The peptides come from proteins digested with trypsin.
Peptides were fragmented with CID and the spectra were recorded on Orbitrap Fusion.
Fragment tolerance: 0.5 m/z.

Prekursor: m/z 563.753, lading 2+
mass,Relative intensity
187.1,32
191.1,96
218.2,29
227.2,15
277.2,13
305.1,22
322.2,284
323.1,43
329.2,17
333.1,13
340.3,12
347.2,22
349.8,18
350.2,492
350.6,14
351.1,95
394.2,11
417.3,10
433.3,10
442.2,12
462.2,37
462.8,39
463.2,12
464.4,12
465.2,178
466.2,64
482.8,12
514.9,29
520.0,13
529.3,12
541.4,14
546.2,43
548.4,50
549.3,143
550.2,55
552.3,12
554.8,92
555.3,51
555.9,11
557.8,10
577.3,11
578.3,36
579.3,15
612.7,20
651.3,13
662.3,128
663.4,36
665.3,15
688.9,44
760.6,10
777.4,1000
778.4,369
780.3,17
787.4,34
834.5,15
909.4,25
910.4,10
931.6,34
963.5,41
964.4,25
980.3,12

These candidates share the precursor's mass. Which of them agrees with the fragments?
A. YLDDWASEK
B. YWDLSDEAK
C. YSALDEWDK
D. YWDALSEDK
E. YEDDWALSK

Best fit: B
How many b and y ions does each candidate match? 3 for A, 14 for B, 5 for C, 6 for D and 6 for E.

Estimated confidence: confident
Ion assignments:
  218.2 y(2)+
  322.2 a(2)+
  347.2 y(3)+
  350.2 b(2)+
  462.2 y(4)+
  465.2 b(3)+
  466.2 b(3)+ M+1
  549.3 y(5)+
  550.2 y(5)+ M+1
  554.8 precursor-H2O++
  578.3 b(4)+
  579.3 b(4)+ M+1
  662.3 y(6)+
  663.4 y(6)+ M+1
  777.4 y(7)+
  778.4 y(7)+ M+1
  909.4 b(7)+
  910.4 b(7)+ M+1
  963.5 y(8)+
  964.4 y(8)+ M+1